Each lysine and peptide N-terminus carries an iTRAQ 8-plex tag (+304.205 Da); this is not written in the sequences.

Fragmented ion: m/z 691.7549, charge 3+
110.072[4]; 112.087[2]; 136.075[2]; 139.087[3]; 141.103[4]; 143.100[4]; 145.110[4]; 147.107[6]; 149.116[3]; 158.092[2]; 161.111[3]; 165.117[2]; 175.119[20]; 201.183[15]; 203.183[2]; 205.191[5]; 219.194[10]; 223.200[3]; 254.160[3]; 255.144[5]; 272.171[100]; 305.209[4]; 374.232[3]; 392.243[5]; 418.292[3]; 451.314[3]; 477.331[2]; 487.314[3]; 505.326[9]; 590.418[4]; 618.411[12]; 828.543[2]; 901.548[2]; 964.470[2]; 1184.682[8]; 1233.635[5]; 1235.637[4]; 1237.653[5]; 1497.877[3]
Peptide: SLIPLLEKSPDPR
Probability correct: 0.99
Calculated mass: 2072.2455 Da; Precursor mass error: -1.3 ppm; Bonds covered: 6 of 12; Neutral mass: 2072.243 Da; Residues whose order the peaks leave open: P4-L5, L6-D11
Identified fragments: 175.119: y1 +R | 272.171: y2 +P | 392.243: b1 +S | 505.326: b2 +L | 618.411: b3 +I | 828.543: b5 +PL | 901.548: b11 2+ | 158.092: y1-NH3 | 254.160: y2-H2O | 255.144: y2-NH3 | 487.314: b2-H2O | 477.331: a2 | 590.418: a3 | 112.087: imm(R-NH3) | 305.209: tag ion

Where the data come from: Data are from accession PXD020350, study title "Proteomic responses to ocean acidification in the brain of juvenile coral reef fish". Organism of origin: Acanthochromis polyacanthus. Conditions of this sample: material: whole brain; time: juvenile, 5 weeks old; extract: protein, tryptic peptides, SCX fractionated; mixed channels: control and elevated CO2 (short-term, long-term, inter-generational) for sensitive and tolerant parental phenotypes. Protease for the digest: trypsin. Instrument of acquisition: Q Exactive HF.